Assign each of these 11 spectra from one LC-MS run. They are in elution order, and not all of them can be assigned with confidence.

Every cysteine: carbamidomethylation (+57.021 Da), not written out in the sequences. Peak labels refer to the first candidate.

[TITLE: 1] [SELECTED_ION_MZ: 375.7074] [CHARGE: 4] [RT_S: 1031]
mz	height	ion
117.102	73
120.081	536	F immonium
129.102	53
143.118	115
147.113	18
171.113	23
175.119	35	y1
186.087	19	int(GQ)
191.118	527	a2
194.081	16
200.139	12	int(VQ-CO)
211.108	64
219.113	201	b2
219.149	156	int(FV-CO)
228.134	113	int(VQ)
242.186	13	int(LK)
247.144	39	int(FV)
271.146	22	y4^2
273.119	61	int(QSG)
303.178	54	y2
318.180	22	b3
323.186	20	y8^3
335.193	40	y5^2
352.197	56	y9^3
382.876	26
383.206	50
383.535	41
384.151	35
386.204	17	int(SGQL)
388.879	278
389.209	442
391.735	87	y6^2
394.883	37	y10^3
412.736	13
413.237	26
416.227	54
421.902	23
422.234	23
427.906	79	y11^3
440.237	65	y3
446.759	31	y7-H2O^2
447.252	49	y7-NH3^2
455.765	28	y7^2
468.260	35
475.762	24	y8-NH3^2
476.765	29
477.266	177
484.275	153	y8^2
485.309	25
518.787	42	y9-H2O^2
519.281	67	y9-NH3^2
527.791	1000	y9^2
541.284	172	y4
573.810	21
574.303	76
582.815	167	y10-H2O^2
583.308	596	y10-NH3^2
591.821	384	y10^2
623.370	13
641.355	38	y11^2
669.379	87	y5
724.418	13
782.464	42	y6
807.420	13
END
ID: AFVQSGQLKTHQR [99%]
Observed mass: 1498.800 Da

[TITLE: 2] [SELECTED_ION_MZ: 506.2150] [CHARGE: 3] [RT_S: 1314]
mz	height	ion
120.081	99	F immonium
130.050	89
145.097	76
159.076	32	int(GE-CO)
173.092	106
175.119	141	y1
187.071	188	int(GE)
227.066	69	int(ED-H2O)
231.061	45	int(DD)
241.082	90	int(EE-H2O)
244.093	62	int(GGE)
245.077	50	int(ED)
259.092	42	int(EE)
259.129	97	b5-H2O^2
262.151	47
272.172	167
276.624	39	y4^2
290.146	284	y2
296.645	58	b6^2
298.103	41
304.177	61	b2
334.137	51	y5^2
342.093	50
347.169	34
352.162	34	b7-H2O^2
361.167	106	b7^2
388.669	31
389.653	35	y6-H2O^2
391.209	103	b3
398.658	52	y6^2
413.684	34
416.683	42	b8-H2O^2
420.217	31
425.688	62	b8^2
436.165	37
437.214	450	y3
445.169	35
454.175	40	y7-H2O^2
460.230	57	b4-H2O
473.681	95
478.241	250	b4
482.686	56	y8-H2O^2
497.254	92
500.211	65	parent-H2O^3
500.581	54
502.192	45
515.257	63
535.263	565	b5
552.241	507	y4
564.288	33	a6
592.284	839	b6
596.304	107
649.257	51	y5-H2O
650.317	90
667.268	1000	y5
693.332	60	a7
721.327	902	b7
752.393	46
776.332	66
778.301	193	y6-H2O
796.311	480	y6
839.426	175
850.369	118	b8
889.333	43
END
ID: RFSSGGEEDDFDR [99%]
Observed mass: 1515.623 Da

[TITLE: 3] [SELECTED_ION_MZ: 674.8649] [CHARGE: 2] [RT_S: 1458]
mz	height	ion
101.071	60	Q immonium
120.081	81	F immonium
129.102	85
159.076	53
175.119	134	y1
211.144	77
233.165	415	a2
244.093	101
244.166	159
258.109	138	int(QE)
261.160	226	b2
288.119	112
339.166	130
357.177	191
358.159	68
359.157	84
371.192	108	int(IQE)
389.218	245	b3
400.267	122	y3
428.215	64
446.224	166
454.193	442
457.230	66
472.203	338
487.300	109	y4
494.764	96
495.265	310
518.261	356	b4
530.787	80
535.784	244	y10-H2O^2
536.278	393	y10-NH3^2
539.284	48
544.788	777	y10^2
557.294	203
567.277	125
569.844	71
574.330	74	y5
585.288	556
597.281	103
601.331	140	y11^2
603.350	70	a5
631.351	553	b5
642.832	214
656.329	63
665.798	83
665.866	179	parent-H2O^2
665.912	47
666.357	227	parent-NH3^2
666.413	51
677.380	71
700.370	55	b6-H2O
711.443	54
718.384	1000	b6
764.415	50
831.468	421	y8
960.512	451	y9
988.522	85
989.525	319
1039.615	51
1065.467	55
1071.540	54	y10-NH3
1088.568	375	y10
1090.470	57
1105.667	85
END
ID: FIQELSGSSPKR [99%]
Observed mass: 1347.715 Da

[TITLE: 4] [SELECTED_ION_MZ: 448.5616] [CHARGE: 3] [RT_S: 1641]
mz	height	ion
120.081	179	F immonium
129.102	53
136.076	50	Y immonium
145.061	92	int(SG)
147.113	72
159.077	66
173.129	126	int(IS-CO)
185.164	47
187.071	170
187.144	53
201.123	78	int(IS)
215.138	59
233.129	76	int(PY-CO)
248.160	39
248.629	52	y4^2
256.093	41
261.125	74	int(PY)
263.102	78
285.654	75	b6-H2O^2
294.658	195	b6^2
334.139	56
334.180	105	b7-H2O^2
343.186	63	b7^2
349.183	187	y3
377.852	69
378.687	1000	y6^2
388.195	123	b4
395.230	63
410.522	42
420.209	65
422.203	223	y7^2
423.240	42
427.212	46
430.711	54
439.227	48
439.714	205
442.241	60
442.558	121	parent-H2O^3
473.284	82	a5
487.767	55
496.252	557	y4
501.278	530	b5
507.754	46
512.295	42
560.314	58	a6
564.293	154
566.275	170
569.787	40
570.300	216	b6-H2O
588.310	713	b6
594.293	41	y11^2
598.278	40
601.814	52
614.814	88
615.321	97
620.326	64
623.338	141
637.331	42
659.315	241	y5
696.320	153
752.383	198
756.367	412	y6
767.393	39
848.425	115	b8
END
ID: RSSGISPYFSSR [99%]
Observed mass: 1342.663 Da

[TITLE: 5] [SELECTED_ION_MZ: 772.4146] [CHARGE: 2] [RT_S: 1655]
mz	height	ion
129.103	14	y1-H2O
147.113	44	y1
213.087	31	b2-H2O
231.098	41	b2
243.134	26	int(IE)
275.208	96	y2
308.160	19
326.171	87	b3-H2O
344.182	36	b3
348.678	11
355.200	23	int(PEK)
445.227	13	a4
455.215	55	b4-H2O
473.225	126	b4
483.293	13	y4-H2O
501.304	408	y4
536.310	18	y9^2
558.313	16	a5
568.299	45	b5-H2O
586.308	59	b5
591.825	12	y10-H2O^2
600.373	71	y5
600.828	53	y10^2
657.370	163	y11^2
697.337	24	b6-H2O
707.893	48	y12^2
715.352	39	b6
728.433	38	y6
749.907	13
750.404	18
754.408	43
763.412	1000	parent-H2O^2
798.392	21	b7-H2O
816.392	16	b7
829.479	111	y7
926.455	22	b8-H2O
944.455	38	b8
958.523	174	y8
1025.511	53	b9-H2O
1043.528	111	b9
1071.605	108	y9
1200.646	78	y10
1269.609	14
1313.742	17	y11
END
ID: ETIEIETQVPEKK [99%]
Observed mass: 1542.815 Da

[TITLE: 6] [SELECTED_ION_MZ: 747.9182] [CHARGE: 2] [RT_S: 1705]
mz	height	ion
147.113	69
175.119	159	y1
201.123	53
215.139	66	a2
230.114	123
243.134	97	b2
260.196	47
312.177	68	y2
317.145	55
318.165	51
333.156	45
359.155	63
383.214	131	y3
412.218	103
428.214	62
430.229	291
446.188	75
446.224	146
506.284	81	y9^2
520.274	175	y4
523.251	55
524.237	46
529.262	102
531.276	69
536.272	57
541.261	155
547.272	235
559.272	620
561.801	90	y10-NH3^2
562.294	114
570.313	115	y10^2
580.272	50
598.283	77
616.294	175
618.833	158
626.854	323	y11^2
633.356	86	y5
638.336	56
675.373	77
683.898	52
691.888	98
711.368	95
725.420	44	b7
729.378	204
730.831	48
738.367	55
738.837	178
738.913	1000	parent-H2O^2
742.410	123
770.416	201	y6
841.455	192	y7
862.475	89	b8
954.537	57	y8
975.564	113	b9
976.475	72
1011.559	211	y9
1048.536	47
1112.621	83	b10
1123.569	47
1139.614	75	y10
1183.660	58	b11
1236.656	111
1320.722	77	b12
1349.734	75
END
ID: EILQGLAHLHAHR [99%]
Observed mass: 1493.822 Da

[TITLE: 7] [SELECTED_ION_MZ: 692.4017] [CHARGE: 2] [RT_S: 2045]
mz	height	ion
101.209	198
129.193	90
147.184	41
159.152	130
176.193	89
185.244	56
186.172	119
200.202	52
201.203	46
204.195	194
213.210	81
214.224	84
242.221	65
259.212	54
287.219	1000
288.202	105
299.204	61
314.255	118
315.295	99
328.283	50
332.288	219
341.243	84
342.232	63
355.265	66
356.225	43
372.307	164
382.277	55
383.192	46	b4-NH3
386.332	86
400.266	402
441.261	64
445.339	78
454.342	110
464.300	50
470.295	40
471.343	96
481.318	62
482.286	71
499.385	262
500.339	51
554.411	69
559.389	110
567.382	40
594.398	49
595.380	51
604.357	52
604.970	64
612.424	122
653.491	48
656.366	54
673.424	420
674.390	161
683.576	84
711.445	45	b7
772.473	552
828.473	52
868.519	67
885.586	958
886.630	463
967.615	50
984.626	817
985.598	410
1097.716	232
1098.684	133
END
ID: TGQIVLVNNIQGK [60%]
Observed mass: 1382.789 Da

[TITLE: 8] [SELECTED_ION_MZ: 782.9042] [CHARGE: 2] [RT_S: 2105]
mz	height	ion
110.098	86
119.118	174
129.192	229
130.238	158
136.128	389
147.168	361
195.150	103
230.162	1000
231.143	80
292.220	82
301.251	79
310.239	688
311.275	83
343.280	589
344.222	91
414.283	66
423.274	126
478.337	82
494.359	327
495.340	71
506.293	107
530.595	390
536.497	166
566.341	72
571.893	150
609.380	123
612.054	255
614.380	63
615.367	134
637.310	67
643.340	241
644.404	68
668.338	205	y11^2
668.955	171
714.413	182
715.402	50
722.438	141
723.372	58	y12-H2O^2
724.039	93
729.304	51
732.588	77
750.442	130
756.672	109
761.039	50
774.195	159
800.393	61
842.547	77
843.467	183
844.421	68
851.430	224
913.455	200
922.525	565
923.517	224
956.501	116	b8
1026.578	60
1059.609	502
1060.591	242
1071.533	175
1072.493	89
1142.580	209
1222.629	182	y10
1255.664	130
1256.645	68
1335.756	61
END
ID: TQLYHAEIDALYK [90%]
Observed mass: 1563.794 Da

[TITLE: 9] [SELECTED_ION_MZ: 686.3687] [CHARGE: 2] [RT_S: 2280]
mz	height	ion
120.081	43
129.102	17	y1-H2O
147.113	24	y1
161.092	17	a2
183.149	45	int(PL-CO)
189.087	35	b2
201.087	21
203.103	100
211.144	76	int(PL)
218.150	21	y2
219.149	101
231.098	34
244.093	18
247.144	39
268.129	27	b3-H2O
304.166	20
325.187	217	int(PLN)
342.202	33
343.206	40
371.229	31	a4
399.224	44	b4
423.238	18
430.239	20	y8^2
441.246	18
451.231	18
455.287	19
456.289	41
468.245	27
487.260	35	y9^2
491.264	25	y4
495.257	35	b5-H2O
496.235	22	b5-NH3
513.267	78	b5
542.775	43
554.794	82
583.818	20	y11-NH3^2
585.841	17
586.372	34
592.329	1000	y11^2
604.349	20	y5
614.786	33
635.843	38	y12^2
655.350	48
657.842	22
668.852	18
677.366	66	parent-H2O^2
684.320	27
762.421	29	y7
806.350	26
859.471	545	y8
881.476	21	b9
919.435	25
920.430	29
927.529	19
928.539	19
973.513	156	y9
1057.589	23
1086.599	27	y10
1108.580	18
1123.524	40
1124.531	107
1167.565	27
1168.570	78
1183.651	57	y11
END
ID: TSPLNPGTLCLAK [99%]
Observed mass: 1370.723 Da

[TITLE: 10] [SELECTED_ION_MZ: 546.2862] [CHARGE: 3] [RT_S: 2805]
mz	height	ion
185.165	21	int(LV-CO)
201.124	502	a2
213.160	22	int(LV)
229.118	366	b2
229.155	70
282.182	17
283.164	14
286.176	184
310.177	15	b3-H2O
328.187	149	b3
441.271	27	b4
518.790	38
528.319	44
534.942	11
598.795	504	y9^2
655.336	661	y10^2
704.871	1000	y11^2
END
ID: DLVLPLLCKDYCK [90%]
Observed mass: 1635.837 Da

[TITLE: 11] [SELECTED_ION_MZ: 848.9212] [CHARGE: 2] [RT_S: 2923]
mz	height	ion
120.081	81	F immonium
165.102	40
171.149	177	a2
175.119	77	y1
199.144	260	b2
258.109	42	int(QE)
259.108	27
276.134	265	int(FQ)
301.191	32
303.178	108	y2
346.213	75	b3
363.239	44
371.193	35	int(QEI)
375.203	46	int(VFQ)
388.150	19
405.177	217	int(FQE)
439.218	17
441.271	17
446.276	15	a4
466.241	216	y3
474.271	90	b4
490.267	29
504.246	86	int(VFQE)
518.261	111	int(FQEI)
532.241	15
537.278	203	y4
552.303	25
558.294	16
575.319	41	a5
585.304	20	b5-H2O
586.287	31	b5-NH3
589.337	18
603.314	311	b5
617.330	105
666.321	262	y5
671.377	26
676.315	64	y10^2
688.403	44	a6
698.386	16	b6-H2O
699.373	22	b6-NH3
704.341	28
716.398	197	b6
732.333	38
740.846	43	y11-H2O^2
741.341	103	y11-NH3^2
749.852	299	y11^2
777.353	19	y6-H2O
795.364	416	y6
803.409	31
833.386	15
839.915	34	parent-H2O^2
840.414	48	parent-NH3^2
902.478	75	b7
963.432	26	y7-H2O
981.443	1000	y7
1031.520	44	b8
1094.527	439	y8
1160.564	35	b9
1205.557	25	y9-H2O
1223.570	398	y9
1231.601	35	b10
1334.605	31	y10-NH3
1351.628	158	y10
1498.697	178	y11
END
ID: VVFQEIWEEAYQR [99%]
Observed mass: 1695.828 Da

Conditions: Sample details: run type: standard. Fragmentation used: HCD. The peptides are synthetic standards.